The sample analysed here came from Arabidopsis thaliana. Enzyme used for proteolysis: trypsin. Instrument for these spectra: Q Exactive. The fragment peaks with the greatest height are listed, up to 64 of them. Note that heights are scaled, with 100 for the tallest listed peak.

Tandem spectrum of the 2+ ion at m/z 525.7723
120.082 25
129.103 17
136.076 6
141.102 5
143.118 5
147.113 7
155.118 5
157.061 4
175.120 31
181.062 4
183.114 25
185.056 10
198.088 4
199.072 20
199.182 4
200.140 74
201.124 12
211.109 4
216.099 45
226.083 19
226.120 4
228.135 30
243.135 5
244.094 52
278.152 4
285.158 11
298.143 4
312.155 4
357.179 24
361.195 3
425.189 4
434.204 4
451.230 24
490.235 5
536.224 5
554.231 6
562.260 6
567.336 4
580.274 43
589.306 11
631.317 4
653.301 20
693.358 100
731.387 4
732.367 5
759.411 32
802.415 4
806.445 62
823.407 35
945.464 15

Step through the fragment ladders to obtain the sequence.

The uncharged mass of the precursor at m/z 525.7723 (2+) is 1049.530 Da.

y series read C-terminus first; origin at water plus a proton (19.018):
y1 147.113: +128.095 = K
y2 278.152: +131.039 = M
y3 425.189: +147.037 = M(+15.99)
y4 554.231: +129.042 = E
y5 653.301: +99.070 = V
y7 823.407: +170.106 = maybe A + V, or G + L/I; order not shown
Step from the final y ion to the whole peptide (MH+): 227.13 = maybe A + R, or L/I + N, or Q + V; order not shown

b ions, from the N-terminus, starting at a proton (1.007):
b2 228.135: +227.128 = maybe A + R, or L/I + N, or Q + V; order not shown
b3 285.158: +57.023 = G

The complement of y 653.301 lies 113.09 from b 285.158: L/I

These singly charged ions give only part of the sequence: {227.128}GLVEM[+15.9949]MK. L is written for L/I.

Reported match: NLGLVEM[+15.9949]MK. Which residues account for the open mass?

Gap 227.128 -> NL (227.127)
Calculated mass 1049.525 Da; observed 1049.530 Da.

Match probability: 85%
Alternatives: NLGLVEMM[+15.9949]K - 15%
Annotation (best match): y1 147.11, y2 278.15, y3 425.19, y4 554.23, y5 653.30, y7 823.41, b2 228.14, b3 285.16, y1-H2O 129.10, y4-CH4SO 490.24, y4-H2O 536.22, y5-CH4SO 589.31, y7-CH4SO 759.41, b2-NH3 211.11, a2 200.14